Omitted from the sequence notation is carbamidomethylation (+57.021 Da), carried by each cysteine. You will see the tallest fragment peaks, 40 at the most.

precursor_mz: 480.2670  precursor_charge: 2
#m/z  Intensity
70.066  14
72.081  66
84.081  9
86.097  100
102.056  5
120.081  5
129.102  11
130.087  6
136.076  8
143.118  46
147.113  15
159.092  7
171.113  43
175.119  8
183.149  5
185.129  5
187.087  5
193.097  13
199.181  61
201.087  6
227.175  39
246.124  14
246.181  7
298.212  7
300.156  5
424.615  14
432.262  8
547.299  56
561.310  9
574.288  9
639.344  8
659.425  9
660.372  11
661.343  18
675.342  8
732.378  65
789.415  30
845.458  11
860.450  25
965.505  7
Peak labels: Imm-V (72.081) | Imm-K-NH3 (84.081) | Imm-E (102.056) | y1-H2O (129.102) | y1-NH3 (130.087) | a2 (143.118) | y1 (147.113) | Imm-W (159.092) | b2 (171.113) | y2 (246.181) | b3 (300.156) | y3 (432.262) | y4 (561.310) | y5 (660.372) | y6 (789.415) | y7 (860.450)
Peptide call: VAEVEWVK
Certainty: 90%
Calculated monoisotopic mass: 958.5124 Da
Error: +7.4 ppm
Explained intensity: 38%
Cleavages seen: 7 of 7
Neutral mass: 958.519 Da
Order taken from the database: none

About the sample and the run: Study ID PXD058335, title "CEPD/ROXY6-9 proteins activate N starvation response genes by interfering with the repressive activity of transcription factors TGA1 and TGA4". The sample was obtained from Arabidopsis thaliana. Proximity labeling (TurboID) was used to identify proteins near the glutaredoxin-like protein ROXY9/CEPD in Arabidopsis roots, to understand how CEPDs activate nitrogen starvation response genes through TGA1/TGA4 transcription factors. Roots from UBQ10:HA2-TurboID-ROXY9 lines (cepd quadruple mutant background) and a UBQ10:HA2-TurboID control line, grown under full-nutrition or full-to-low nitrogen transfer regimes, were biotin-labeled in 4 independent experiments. Digestion protease: trypsin. The instrument was Q Exactive HF. Note that fragments of known charge are reported as if singly charged.